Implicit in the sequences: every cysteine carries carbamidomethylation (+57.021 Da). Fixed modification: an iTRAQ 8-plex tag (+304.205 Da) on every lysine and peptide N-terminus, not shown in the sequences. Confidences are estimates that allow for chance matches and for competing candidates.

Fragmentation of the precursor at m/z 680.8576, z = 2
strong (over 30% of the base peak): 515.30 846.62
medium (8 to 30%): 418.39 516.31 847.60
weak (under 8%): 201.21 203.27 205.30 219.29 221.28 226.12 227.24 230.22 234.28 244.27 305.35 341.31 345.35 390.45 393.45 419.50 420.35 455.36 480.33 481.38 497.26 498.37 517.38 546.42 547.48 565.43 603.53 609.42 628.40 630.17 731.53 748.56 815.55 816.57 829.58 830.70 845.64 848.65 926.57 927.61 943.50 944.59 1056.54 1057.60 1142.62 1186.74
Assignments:
mz,ion
390.45,a1
418.39,b1 or y3
497.26,y4-H2O
498.37,y4-NH3
515.30,y4
516.31,y4+i
546.42,b2
547.48,b2+i
815.55,y7
816.57,y7+i
846.62,b5
847.60,b5+i
Candidate sequences:
#1 IQGQDPQDR (0.99)
Elemental formula: C49[13C]7H93N18[15N]O20
Share of listed intensity explained: 75%
Bonds covered: 2 of 8
Neutral mass: 1359.701 Da
Stretches of unproven order: I1-Q2, G3-D5, P6-R9

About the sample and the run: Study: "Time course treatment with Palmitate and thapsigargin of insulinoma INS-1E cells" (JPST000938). Sample from Rattus rattus. Protease for the digest: trypsin. Spectra were acquired by CID fragmentation; the instrument was LTQ Orbitrap Velos. Fragment m/z values are accurate only to about 0.5.